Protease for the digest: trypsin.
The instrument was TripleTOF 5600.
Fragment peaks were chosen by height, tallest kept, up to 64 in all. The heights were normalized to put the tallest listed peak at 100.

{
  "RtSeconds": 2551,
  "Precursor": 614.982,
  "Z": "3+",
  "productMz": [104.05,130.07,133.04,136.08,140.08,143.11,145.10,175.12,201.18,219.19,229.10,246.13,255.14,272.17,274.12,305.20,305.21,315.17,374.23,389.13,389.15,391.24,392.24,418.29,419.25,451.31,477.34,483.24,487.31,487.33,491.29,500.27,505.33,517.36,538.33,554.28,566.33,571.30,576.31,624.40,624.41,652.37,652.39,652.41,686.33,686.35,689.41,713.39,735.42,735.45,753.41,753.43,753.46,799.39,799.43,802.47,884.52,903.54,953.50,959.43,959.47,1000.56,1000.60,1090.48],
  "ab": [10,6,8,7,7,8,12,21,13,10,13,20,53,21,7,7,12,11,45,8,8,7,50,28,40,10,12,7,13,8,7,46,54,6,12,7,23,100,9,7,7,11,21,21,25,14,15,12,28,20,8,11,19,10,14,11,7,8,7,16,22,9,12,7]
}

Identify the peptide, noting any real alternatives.
[+304.2054]-SIFTMC[+57.0215]LDAPMPR, 0.99

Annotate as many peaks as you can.
104.05 -> Imm-M | 175.12 -> y1 | 229.10 -> internal-PM | 255.14 -> y2-NH3 | 272.17 -> y2 | 305.21 -> whole tag | 392.24 -> b1 | 477.34 -> a2 | 483.24 -> y4-NH3 | 487.31 -> b2-H2O | 500.27 -> y4 | 505.33 -> b2 | 554.28 -> y5-NH3 | 571.30 -> y5 | 624.40 -> a3 | 652.39 -> b3 | 686.33 -> y6 | 735.42 -> b4-H2O | 753.43 -> b4 | 959.43 -> y8 | 1090.48 -> y9

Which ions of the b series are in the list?
b1, b2, b3 and b4.

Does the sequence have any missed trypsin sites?
No, none.

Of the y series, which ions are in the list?
y1, y2, y4, y5, y6, y8 and y9.

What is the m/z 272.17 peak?
For m/z 272.17, the assignment is y2: the last 2 residues (PR), charge 1+.